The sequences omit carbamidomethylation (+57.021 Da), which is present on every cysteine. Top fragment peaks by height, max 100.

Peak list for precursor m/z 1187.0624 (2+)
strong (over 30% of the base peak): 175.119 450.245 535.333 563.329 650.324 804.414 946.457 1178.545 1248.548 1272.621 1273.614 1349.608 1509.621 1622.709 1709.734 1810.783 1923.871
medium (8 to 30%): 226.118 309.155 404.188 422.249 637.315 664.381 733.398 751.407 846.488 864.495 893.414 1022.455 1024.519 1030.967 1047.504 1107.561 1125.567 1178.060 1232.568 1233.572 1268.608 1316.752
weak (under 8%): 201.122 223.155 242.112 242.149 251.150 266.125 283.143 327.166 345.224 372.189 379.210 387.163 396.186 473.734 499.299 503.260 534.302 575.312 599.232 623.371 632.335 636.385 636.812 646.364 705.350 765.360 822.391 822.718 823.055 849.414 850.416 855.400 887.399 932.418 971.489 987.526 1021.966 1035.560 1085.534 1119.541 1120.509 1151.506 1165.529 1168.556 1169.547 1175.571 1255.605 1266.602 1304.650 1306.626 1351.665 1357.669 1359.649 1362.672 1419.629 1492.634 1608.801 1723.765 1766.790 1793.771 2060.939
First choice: ALGAHLTSICTPEEQDFVNDR
Assignment confidence: 99%
Calculated mass: 2372.1067 Da; Mass error: +1.5 ppm; Explained intensity: 66%; Bonds covered: 17 of 20; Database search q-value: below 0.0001; Source protein: Brevican core protein (Bcan, Q61361); Order not shown by the fragments: A1-G3, N19-D20
Assignments: [(175.119, "y1"), (201.122, "SI internal"), (223.155, "HL-CO internal"), (242.149, "b3"), (251.150, "HL internal"), (266.125, "GAH internal"), (379.210, "LGAH internal"), (387.163, "y3-NH3"), (404.188, "y3"), (422.249, "a5"), (450.245, "b5"), (503.260, "y4"), (535.333, "a6"), (563.329, "b6"), (599.232, "PEEQD internal"), (636.385, "a7"), (646.364, "b7-H2O"), (650.324, "y5"), (664.381, "b7"), (733.398, "b8-H2O"), (751.407, "b8"), (765.360, "y6"), (846.488, "b9-H2O"), (864.495, "b9"), (893.414, "y7"), (1021.966, "y17-H2O++"), (1022.455, "y8"), (1024.519, "b10"), (1030.967, "y17++"), (1107.561, "b11-H2O"), (1125.567, "b11"), (1151.506, "y9"), (1178.060, "precursor-H2O++"), (1178.545, "precursor-NH3++"), (1248.548, "y10"), (1349.608, "y11"), (1351.665, "b13"), (1509.621, "y12"), (1622.709, "y13"), (1709.734, "y14"), (1723.765, "b16"), (1793.771, "y15-NH3"), (1810.783, "y15"), (1923.871, "y16"), (2060.939, "y17")]

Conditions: Sample species: Mus musculus. The sample: genotype: wild type. Digestion enzyme: trypsin. Instrument: Q Exactive Plus, HCD.